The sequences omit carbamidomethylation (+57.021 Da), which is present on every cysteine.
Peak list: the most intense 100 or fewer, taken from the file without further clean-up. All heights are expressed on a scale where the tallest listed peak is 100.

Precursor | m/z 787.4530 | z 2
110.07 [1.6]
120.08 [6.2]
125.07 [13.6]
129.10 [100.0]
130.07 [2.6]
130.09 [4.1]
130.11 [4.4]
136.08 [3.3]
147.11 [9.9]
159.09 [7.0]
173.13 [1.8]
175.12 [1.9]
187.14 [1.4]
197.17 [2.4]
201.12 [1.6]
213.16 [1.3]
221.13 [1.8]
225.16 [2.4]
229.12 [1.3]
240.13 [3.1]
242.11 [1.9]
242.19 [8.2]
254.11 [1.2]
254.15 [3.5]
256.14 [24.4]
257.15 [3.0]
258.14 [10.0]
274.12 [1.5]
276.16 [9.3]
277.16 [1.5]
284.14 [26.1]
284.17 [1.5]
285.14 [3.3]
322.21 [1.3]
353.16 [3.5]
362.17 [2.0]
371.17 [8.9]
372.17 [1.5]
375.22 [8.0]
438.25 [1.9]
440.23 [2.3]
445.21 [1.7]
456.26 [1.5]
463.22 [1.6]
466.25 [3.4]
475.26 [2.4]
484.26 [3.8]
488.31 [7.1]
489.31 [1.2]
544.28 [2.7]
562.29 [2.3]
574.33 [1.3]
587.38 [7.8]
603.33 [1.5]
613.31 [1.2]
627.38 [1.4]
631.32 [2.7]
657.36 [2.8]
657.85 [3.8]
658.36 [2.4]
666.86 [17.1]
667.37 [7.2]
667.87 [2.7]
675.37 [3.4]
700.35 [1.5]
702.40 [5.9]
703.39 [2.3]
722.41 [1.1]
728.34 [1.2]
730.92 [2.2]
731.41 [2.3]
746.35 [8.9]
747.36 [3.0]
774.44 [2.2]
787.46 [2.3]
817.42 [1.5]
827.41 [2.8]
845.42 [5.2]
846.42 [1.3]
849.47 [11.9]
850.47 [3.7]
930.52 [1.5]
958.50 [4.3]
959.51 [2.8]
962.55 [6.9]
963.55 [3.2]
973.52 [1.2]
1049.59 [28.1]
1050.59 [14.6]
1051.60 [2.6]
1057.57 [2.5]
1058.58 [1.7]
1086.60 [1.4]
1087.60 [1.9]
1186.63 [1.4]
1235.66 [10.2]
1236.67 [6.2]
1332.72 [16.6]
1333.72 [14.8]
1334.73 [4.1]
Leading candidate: LKPWSLFDVLVEK
Match confidence: 99%
Runners-up: n/a
Theoretical neutral mass: 1572.8916 Da
Share of listed intensity explained: 69%
Backbone bonds with an ion: 11 of 12
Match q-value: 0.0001
Observed mass: 1572.891 Da
Order taken from the database: L1-K2
What each peak is: 147.11 [y1] | 276.16 [y2] | 375.22 [y3] | 488.31 [y4] | 587.38 [y5] | 702.40 [y6] | 849.47 [y7] | 962.55 [y8] | 1049.59 [y9] | 1235.66 [y10] | 1332.72 [y11] | 666.86 [y11²⁺] | 242.19 [b2] | 1086.60 [b9] | 129.10 [y1-H2O] | 130.09 [y1-NH3] | 258.14 [y2-H2O] | 657.85 [y11-H2O²⁺] | 225.16 [b2-NH3] | 322.21 [b3-NH3] | 787.46 [prec²⁺] | 353.16 [int(PWS-H2O)] | 362.17 [int(FDV)] | 371.17 [int(PWS)] | 463.22 [int(SLFD)] | 475.26 [int(LFDV)] | 484.26 [int(PWSL)] | 631.32 [int(PWSLF)] | 746.35 [int(PWSLFD)] | 120.08 [imm(F)] | 159.09 [imm(W)] | 130.11 [y1-H2O iso1] | 277.16 [y2 iso1] | 372.17 [int(PWS) iso1] | 489.31 [y4 iso1] | 667.37 [y11²⁺ iso1] | 667.87 [y11²⁺ iso2] | 747.36 [int(PWSLFD) iso1] | 850.47 [y7 iso1] | 963.55 [y8 iso1] | 1050.59 [y9 iso1] | 1051.60 [y9 iso2] | 1236.67 [y10 iso1] | 1333.72 [y11 iso1] | 1334.73 [y11 iso2]

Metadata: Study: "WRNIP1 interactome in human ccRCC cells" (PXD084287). The analysed material came from Homo sapiens. The sample: strain: 786-O; material: cell lysate immunoprecipitate; health: clear cell renal cell carcinoma; treatment: MG132; time: 6 h; extract: anti-WRNIP1 immunoprecipitation. Proteins were cut into peptides with trypsin. Acquired on Q Exactive HF with HCD.